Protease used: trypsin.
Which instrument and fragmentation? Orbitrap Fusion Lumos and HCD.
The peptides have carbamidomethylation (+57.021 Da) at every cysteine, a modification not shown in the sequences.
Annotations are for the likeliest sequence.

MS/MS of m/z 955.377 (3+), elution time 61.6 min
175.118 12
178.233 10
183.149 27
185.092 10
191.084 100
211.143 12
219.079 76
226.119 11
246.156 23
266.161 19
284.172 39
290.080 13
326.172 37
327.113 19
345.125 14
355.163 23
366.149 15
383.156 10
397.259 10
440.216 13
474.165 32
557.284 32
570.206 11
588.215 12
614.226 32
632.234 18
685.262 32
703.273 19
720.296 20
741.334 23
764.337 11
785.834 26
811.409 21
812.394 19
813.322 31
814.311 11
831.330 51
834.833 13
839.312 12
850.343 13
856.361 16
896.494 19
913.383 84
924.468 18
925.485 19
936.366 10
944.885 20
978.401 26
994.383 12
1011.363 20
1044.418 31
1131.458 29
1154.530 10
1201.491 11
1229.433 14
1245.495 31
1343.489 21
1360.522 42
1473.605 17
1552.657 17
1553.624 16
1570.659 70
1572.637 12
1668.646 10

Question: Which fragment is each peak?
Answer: 284.172: y2+ +HK, 397.259: y3+ +L, 557.284: y4+ +C, 1011.363: y8+, 1229.433: y10+ +SM, 1343.489: y11+ +N, 1668.646: y14+ +PLD, 834.833: y14++, 219.079: b2+ +SM, 366.149: b3+ +F, 839.312: b7+, 266.161: y2-H2O+, 741.334: y6-H3PO4+, 856.361: y7-H3PO4+, 913.383: y8-H3PO4+, 1044.418: y9-H3PO4+, 1131.458: y10-H3PO4+, 1245.495: y11-H3PO4+, 1360.522: y12-H3PO4+, 1473.605: y13-H3PO4+, 1570.659: y14-H3PO4+, 785.834: y14-H3PO4++, 191.084: a2+, 183.149: int(PL-CO), 185.092: int(PS), 211.143: int(PL), 226.119: int(QP), 290.080: int(CE), 326.172: int(PLD), 327.113: int(PSC-H2O), 345.125: int(PSC), 440.216: int(PLDN), 474.165: int(PSCE), 632.234: int(PSCEGT)

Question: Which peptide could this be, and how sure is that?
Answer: SMFPSCEGTAQPLDNSMGDS(+79.97)DCLHK (prob. 99%)